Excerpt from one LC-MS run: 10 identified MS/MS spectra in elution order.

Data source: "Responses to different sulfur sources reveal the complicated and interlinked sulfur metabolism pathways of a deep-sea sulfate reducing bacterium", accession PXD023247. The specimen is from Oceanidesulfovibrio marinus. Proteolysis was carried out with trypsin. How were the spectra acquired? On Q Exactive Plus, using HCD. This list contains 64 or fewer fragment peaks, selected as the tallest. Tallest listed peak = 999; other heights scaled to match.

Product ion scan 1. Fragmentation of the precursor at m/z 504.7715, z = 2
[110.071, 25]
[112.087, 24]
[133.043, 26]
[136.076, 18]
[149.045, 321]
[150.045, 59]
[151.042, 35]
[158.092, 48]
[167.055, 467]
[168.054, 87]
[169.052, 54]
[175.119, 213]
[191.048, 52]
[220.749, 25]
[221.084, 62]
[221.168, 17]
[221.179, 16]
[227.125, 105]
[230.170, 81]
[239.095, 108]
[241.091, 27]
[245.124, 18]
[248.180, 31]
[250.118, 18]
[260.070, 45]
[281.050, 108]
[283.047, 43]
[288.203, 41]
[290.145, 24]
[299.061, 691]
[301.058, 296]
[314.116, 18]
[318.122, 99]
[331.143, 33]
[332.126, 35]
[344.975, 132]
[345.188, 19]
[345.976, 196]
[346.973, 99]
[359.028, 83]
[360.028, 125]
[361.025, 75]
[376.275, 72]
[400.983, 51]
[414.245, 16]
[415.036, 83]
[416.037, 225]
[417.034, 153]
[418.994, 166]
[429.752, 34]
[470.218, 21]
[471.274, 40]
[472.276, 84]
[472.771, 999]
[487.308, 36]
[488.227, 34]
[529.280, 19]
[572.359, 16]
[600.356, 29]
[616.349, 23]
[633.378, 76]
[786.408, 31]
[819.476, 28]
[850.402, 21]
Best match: (tmt)-GLAEM(ox)SR (good)
Chemical formula: C38[13C]4H74N11[15N]O14S
Precursor error: +1.2 ppm
Explained intensity: 23%
Cleavages seen: 2 of 6
Protein: Glycerol-3-phosphate dehydrogenase [NAD(P)+] (gpsA, A0ABX6NHU0)
Position in protein: 217-223
Taxon: Oceanidesulfovibrio marinus
Observed mass: 1007.528 Da
Peak labels: 112.087 = imm(R-NH3); 158.092 = y1-NH3; 175.119 = y1; 230.170 = tag ion; 245.124 = y2-NH3; 345.188 = y3-CH4SO; 472.771 = precursor-CH4SO++; 572.359 = a4; 600.356 = b4

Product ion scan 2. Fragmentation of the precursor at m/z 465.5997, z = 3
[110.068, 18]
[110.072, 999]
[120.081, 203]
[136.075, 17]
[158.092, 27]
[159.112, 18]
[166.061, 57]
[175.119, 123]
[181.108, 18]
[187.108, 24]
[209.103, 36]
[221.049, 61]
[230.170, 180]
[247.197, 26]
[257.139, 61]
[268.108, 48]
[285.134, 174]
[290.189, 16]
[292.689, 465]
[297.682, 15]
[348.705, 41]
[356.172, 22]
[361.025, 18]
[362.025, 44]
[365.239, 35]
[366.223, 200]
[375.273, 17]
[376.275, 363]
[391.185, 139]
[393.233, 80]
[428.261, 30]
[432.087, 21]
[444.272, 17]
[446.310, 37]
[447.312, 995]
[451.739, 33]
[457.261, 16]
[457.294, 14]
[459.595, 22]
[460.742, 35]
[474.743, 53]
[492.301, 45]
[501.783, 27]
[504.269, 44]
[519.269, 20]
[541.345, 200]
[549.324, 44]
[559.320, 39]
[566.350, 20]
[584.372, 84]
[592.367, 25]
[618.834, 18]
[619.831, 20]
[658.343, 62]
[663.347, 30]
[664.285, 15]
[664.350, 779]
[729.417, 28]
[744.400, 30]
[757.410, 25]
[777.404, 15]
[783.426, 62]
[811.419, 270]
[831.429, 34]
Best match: (tmt)-YVGDFHAK(tmt) (firm)
Chemical formula: C60[13C]8H101N13[15N]2O16
Precursor error: +0.9 ppm
Explained intensity: 78%
Cleavages seen: 7 of 7
Protein: ABC transporter substrate-binding protein (DQK91_00805, A0A6P1ZPN6)
Position in protein: 326-333
Taxon: Oceanidesulfovibrio marinus
Observed mass: 1393.777 Da
Peak labels: 110.072 = imm(H); 120.081 = imm(F); 136.075 = imm(Y); 181.108 = internal-HA-CO; 209.103 = internal-HA; 230.170 = tag ion; 257.139 = internal-FH-CO; 285.134 = internal-FH; 292.689 = y3++; 356.172 = internal-FHA; 365.239 = a1; 366.223 = y4++; 376.275 = y1; 393.233 = b1; 447.312 = y2; 459.595 = precursor-H2O+++; 474.743 = b6++; 492.301 = b2; 501.783 = y7++; 549.324 = b3; 584.372 = y3; 664.350 = b4; 783.426 = a5; 811.419 = b5

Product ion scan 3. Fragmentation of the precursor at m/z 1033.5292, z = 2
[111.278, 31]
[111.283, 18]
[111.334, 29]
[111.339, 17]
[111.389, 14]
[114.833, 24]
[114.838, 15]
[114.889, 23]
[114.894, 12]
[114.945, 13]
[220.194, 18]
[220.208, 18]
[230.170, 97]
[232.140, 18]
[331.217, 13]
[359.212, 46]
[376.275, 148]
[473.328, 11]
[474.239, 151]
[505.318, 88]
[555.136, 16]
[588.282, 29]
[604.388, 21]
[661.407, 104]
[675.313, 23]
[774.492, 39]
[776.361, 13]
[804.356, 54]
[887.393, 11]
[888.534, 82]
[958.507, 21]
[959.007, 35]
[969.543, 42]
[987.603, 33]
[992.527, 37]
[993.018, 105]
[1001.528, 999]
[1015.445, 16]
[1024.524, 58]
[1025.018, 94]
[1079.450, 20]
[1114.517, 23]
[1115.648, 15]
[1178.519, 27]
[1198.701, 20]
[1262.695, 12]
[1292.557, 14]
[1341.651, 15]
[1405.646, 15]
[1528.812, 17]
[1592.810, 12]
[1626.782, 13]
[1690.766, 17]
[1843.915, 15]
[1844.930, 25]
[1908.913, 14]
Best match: (tmt)-EDNSEM(ox)QVNLGVEK(tmt) (firm)
Chemical formula: C80[13C]8H146N20[15N]2O32S
Precursor error: +1.7 ppm
Explained intensity: 80%
Cleavages seen: 12 of 13
Protein: Ribosome hibernation promoting factor (raiA, A0A6P1ZEK0)
Position in protein: 35-48
Taxon: Oceanidesulfovibrio marinus
Observed mass: 2065.044 Da
Peak labels: 230.170 = tag ion; 331.217 = a1; 359.212 = b1; 376.275 = y1; 474.239 = b2; 505.318 = y2; 588.282 = b3; 604.388 = y3; 661.407 = y4; 675.313 = b4; 774.492 = y5; 776.361 = a5; 804.356 = b5; 887.393 = b6-CH4SO; 888.534 = y6; 987.603 = y7; 1001.528 = precursor-CH4SO++; 1015.445 = b7-CH4SO; 1024.524 = precursor-H2O++; 1025.018 = precursor-NH3++; 1079.450 = b7; 1114.517 = b8-CH4SO; 1178.519 = b8; 1198.701 = y9-CH4SO; 1262.695 = y9; 1292.557 = b9; 1341.651 = b10-CH4SO; 1405.646 = b10; 1528.812 = y12-CH4SO; 1592.810 = y12; 1626.782 = b13-CH4SO; 1690.766 = b13

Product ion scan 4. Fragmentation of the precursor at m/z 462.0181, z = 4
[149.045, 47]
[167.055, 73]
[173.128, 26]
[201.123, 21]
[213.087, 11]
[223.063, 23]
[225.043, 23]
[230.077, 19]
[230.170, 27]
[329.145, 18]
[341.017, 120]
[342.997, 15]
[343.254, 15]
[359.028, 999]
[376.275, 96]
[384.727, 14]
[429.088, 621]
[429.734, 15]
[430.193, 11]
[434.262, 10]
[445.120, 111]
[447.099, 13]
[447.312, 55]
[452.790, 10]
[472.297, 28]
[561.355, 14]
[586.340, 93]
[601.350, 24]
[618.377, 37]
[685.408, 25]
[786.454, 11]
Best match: (tmt)-LENVTVNDLGNAK(tmt) (firm)
Chemical formula: C74[13C]8H139N19[15N]2O26
Precursor error: +1.3 ppm
Explained intensity: 16%
Cleavages seen: 9 of 12
Protein: Chaperonin GroEL (groL, A0A6P1ZMB9)
Position in protein: 308-320
Taxon: Oceanidesulfovibrio marinus
Observed mass: 1844.043 Da
Peak labels: 230.170 = tag ion; 343.254 = b1; 376.275 = y1; 447.312 = y2; 472.297 = b2; 561.355 = y3; 586.340 = b3; 601.350 = y4-NH3; 618.377 = y4; 685.408 = b4; 786.454 = b5

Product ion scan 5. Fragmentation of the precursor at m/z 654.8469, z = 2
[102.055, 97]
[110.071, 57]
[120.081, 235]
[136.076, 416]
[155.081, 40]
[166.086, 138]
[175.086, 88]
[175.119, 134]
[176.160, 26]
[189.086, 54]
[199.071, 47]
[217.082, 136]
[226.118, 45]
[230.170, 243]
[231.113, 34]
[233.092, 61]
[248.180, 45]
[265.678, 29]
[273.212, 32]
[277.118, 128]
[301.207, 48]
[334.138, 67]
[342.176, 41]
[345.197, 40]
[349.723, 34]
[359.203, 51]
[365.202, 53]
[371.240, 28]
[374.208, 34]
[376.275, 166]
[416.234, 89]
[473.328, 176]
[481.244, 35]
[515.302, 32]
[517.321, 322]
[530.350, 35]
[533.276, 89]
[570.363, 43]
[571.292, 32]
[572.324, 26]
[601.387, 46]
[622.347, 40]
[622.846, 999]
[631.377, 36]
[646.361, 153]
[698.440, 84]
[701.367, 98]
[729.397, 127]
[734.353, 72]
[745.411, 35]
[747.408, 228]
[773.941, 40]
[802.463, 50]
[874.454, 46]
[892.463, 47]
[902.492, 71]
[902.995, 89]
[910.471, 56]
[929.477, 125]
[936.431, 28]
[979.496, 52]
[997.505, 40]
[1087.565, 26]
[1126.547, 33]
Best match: (tmt)-AEMLAELM(ox)R (good)
Chemical formula: C52[13C]4H98N13[15N]O17S2
Precursor error: +0.9 ppm
Explained intensity: 27%
Cleavages seen: 4 of 8
Protein: UDP-N-acetylmuramate--L-alanine ligase (murC, A0ABX6NFP6)
Position in protein: 96-104
Taxon: Oceanidesulfovibrio marinus
Observed mass: 1307.679 Da
Peak labels: 102.055 = imm(E); 175.119 = y1; 230.170 = tag ion; 273.212 = a1; 301.207 = b1; 371.240 = y3-CH4SO; 622.846 = precursor-CH4SO++; 745.411 = b5; 874.454 = b6
Likely also present: (tmt)-ADVGEIDFAVK(tmt)PSR [z=3] - 359.203 = y3; 416.234 = b2; 515.302 = b3; 572.324 = b4; 701.367 = b5; 929.477 = b7

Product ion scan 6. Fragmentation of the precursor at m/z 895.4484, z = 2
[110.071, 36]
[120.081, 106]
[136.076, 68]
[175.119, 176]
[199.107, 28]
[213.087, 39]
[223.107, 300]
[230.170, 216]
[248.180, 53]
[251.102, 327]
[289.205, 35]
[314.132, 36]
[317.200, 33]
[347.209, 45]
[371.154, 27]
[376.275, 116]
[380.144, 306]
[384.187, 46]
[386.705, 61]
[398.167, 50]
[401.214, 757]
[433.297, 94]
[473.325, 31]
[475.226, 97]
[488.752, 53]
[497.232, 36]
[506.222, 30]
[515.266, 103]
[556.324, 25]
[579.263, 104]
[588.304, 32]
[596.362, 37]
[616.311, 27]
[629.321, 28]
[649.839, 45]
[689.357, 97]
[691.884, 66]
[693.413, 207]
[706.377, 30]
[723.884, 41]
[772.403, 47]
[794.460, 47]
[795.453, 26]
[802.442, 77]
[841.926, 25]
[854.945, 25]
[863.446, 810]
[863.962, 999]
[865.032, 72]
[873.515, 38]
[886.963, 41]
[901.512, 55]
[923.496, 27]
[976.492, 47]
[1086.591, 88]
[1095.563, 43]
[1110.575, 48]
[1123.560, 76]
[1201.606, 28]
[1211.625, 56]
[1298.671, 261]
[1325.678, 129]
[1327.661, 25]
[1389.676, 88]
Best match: (tmt)-SM(ox)DTPAEALLDPER (good)
Chemical formula: C72[13C]4H125N18[15N]O28S
Precursor error: +3.1 ppm
Explained intensity: 37%
Cleavages seen: 6 of 13
Observed mass: 1788.882 Da
Peak labels: 175.119 = y1; 230.170 = tag ion; 289.205 = a1; 317.200 = b1; 384.187 = y3-NH3; 401.214 = y3; 515.266 = b3-CH4SO; 579.263 = b3; 616.311 = b4-CH4SO; 629.321 = y5; 863.446 = precursor-CH4SO++; 1110.575 = y10; 1211.625 = y11; 1325.678 = b11-CH4SO; 1389.676 = b11

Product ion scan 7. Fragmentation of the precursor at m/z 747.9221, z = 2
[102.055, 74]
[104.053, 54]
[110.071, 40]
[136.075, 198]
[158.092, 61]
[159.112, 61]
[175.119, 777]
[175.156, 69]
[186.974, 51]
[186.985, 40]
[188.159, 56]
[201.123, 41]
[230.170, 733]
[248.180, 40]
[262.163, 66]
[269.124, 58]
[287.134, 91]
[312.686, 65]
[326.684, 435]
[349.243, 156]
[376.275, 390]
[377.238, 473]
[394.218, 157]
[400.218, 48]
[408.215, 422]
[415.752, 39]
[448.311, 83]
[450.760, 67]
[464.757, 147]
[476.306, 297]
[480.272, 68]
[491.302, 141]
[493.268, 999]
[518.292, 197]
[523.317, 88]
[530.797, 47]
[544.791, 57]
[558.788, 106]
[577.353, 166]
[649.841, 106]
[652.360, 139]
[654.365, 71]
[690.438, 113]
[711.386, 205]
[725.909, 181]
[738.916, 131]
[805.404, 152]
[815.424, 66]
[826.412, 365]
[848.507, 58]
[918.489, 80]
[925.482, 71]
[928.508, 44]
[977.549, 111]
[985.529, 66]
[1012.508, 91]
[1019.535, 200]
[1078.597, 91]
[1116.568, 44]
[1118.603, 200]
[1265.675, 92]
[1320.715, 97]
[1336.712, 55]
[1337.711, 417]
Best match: (tmt)-FVTLGTETLER (firm)
Chemical formula: C64[13C]4H112N15[15N]O21
Precursor error: +0.3 ppm
Explained intensity: 42%
Cleavages seen: 8 of 10
Observed mass: 1493.830 Da
Peak labels: 102.055 = imm(E); 158.092 = y1-NH3; 175.119 = y1; 230.170 = tag ion; 287.134 = y2-NH3; 349.243 = a1; 377.238 = b1; 400.218 = y3-NH3; 448.311 = a2; 476.306 = b2; 518.292 = y4; 577.353 = b3; 690.438 = b4; 738.916 = precursor-H2O++; 805.404 = y7; 848.507 = b6; 918.489 = y8; 977.549 = b7; 1019.535 = y9; 1078.597 = b8; 1118.603 = y10; 1320.715 = b10
Likely also present: (tmt)-VGHEYLGMLSVDGYDK(tmt) [z=3] - 376.275 = y1; 491.302 = y2; 523.317 = b3; 652.360 = b4; 654.365 = y3; 711.386 = y4; 815.424 = b5; 826.412 = y5; 925.482 = y6; 928.508 = b6; 985.529 = b7; 1012.508 = y7; 1116.568 = b8

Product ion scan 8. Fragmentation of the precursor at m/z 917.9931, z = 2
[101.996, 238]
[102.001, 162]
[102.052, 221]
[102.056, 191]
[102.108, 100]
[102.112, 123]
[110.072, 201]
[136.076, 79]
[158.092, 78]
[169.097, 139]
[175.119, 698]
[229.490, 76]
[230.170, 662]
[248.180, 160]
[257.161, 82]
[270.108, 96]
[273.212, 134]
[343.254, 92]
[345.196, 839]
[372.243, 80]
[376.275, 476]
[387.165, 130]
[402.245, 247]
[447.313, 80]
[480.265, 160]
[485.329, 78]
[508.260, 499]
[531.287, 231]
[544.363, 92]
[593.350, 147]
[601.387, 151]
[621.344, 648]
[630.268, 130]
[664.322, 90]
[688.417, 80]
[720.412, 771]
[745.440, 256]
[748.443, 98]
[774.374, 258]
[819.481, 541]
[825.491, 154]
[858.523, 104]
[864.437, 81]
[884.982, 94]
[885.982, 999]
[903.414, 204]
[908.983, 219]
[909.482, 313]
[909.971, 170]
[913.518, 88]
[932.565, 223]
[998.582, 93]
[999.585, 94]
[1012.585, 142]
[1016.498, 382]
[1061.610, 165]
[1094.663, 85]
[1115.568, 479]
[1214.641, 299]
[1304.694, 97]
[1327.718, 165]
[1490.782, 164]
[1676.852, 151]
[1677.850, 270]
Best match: (tmt)-DYLVVLENEEQVR (firm)
Chemical formula: C78[13C]4H132N19[15N]O27
Precursor error: +2.2 ppm
Explained intensity: 60%
Cleavages seen: 10 of 12
Protein: Isomerase (DQK91_19510, A0A6P1ZBT9)
Position in protein: 151-163
Taxon: Oceanidesulfovibrio marinus
Observed mass: 1833.972 Da
Peak labels: 102.056 = imm(E); 136.076 = imm(Y); 158.092 = y1-NH3; 175.119 = y1; 230.170 = tag ion; 257.161 = y2-NH3; 345.196 = b1; 402.245 = y3; 480.265 = a2; 508.260 = b2; 531.287 = y4; 593.350 = a3; 621.344 = b3; 720.412 = b4; 774.374 = y6; 819.481 = b5; 903.414 = y7; 908.983 = precursor-H2O++; 909.482 = precursor-NH3++; 932.565 = b6; 1016.498 = y8; 1061.610 = b7; 1115.568 = y9; 1214.641 = y10; 1304.694 = b9; 1327.718 = y11; 1490.782 = y12

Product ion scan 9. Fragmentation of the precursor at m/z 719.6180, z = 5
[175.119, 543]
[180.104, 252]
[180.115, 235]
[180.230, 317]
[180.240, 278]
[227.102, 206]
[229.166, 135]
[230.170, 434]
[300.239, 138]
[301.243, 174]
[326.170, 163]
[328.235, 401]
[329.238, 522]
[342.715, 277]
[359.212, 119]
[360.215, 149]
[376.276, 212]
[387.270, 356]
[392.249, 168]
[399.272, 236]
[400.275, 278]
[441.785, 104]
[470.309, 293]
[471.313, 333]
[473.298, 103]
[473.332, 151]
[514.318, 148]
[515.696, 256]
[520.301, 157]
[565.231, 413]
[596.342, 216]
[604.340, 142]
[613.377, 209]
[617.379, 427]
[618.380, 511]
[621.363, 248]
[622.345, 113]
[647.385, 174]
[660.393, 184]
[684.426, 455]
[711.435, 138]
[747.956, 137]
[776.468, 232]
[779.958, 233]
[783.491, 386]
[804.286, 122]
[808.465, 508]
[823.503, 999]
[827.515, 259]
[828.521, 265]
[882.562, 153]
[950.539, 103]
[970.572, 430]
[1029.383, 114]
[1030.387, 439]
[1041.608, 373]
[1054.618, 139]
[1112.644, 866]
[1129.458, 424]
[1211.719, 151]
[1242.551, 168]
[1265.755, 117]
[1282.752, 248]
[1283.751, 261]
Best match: (tmt)-GNLVAVVSNGTAVLGLGNIGPAAGK(tmt)PVM(ox)EGK(tmt) (good)
Chemical formula: C150[13C]12H276N39[15N]3O46S
Precursor error: -1.3 ppm
Explained intensity: 19%
Cleavages seen: 9 of 30
Observed mass: 3593.054 Da
Peak labels: 230.170 = tag ion; 376.276 = y1; 514.318 = b3; 520.301 = y11+++; 660.393 = y8++; 684.426 = b5; 747.956 = y11-CH4SO++; 776.468 = y12-CH4SO++; 779.958 = y11++; 783.491 = b6; 808.465 = y12++; 882.562 = b7; 950.539 = y15++

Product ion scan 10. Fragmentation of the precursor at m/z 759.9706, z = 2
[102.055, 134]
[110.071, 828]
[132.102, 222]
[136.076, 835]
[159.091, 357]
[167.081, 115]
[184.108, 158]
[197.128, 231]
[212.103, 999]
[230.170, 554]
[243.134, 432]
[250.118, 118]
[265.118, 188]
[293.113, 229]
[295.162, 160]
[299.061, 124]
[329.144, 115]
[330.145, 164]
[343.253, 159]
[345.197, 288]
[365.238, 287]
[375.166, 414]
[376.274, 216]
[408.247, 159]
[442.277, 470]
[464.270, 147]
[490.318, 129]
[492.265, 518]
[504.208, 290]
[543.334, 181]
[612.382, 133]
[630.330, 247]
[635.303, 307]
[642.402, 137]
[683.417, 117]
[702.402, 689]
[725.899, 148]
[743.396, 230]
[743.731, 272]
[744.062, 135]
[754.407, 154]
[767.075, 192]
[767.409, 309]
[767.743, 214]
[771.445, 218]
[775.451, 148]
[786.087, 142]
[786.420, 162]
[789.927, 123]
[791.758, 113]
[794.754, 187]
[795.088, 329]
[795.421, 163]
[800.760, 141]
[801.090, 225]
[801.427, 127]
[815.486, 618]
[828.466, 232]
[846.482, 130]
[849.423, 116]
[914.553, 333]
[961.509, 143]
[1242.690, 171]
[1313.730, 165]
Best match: (tmt)-IATILELC(cam)K(tmt) (good)
Chemical formula: C63[13C]8H125N13[15N]2O18S
Precursor error: +0.6 ppm
Explained intensity: 6%
Cleavages seen: 2 of 8
Observed mass: 1517.927 Da
Peak labels: 102.055 = imm(E); 230.170 = tag ion; 343.253 = b1; 376.274 = y1
Likely also present: (tmt)-VVDVEGPM(ox)GWDYAAVPLGR [z=3] - 442.277 = y4; 543.334 = b3; 612.382 = y6; 642.402 = b4; 683.417 = y7; 771.445 = b5; 828.466 = b6; 846.482 = y8; 961.509 = y9